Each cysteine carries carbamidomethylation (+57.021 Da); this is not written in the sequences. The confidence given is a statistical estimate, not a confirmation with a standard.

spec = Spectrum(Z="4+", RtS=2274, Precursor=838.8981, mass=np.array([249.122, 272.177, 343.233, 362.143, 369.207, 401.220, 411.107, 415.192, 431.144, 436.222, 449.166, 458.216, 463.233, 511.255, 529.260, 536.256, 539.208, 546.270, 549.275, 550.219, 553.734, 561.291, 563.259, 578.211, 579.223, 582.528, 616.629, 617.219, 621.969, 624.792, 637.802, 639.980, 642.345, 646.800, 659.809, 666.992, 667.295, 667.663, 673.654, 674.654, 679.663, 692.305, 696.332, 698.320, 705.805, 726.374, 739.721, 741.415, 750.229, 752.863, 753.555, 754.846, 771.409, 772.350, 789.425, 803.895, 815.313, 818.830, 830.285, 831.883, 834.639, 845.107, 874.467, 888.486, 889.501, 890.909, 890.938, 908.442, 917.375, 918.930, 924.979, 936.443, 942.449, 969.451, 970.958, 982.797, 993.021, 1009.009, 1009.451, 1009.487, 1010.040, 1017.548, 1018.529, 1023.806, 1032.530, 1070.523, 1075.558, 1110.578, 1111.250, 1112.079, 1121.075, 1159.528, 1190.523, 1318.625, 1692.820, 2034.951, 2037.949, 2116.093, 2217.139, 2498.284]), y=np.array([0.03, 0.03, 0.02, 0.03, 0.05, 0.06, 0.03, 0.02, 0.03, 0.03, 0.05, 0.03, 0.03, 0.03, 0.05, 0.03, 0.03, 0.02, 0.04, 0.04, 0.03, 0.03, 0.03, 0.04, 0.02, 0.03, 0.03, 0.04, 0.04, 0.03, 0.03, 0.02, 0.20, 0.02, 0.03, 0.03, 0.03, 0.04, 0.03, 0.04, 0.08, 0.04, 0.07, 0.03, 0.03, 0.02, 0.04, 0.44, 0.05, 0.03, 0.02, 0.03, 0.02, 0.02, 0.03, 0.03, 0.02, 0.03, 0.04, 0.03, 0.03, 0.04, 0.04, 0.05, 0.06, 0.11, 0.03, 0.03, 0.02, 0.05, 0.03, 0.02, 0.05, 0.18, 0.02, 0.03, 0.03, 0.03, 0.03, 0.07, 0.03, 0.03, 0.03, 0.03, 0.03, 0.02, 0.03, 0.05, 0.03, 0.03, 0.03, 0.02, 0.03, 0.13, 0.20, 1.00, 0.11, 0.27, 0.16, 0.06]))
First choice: KDDVALVFEGDEPGTSSTLTYGQLHEEVCR, 0.98
Mods: only the fixed ones | Precursor mass error: +2.0 ppm | Explained intensity: 47% | From protein: Acetyl-coenzyme A synthetase (acsA, Q9A2I0) | Taxon: Caulobacter vibrioides | Neutral mass: 3351.563 Da | Residues the ladder does not order: K1-V4, E9-E12, G14-S16, S17-T18, T20-G22, E27-R30
Peak identities:
| m/z | ion |
|---|---|
| 563.259 | y4 |
| 692.305 | y5 +E |
| 415.192 | y6++ +H |
| 942.449 | y7 +L |
| 1070.523 | y8 +Q |
| 696.332 | y11++ +TYG |
| 752.863 | y12++ +L |
| 1692.820 | y14 +ST |
| 969.451 | y17++ +GTS |
| 2034.951 | y18 +P |
| 458.216 | b4 |
| 529.260 | b5 +A |
| 642.345 | b6 +L |
| 741.415 | b7 +V |
| 888.486 | b8 +F |
| 1318.625 | b12 |
| 659.809 | b12++ |
| 1009.451 | y18-NH3++ |
| 1159.528 | y21-H2O++ |
| 511.255 | b5-H2O |
| 834.639 | precursor-NH3++++ |
| 431.144 | int. EGDE |
| 449.166 | int. FEGD |

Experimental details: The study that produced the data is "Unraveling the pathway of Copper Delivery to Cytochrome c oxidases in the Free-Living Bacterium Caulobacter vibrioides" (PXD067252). The sample under study is from Caulobacter vibrioides NA1000. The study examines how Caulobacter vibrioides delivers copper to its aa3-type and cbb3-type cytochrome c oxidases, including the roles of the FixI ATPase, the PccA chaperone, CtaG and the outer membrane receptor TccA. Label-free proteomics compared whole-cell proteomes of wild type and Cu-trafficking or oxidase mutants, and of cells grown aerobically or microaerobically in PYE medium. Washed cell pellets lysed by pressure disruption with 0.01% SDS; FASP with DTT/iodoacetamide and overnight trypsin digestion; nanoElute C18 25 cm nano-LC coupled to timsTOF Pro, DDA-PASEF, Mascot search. Recorded for this sample: strain: NA1000; material: whole cells. The peptides result from digestion with trypsin. Tandem mass spectra were obtained on timsTOF Pro.